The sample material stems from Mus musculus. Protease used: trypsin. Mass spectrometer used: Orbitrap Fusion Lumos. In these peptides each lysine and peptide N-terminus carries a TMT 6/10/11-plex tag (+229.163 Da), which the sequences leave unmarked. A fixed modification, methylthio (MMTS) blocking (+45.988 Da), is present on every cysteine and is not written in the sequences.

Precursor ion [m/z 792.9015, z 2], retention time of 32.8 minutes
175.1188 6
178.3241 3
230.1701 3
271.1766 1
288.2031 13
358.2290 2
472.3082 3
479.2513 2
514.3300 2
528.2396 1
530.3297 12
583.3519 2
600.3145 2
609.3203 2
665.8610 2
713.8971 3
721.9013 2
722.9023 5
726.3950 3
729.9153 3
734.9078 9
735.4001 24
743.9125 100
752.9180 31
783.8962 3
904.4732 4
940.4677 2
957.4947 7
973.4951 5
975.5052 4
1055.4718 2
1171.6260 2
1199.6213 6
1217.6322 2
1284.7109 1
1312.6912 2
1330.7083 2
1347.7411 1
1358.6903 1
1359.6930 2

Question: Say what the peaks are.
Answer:
175.12	y1 +R
288.20	y2 +L
530.33	y4 +LE
904.47	y8
358.23	b1 +Q
514.33	b2 +R
1055.47	b7
528.24	b7++
271.18	y2-NH3
973.50	y9-H3PO4
583.35	b3-H3PO4
957.49	b7-H3PO4
479.25	b7-H3PO4++
1199.62	b9-H3PO4
600.31	b9-H3PO4++
743.91	p-H3PO4++
783.90	p-H2O++
230.17	whole tag

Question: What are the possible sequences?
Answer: QRS[Phospho]ATSDLELR
Probability: 0.95

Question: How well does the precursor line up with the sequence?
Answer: Referenced to the computed m/z of 792.9008, the error is +0.8 ppm.

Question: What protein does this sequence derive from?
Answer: Striated muscle-specific serine/threonine-protein kinase (Speg, Q62407), residues 488 to 498.